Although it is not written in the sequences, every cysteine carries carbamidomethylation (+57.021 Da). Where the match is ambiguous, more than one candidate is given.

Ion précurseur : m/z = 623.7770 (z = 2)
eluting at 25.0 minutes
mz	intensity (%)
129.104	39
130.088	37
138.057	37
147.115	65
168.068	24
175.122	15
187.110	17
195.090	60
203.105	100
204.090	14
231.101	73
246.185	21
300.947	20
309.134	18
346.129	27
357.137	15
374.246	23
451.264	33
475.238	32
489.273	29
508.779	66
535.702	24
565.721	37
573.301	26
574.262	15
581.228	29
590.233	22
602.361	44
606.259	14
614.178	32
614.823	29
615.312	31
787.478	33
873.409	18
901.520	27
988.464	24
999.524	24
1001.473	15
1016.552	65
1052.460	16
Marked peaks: 175.12: y1 +R; 1052.46: y8; 195.09: b2 +GH; 309.13: b3 +N
Proposed sequence: GHNLEENM[+15.9949]MR
Assignment confidence: 50%
Could also be: GHNLEENMM[+15.9949]R (prob. 40%)
The fragments leave the site open.
Measured neutral mass: 1245.539 Da

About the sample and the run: Digestion enzyme: trypsin. The mass spectrometer used was Q Exactive HF-X, with HCD as the fragmentation method.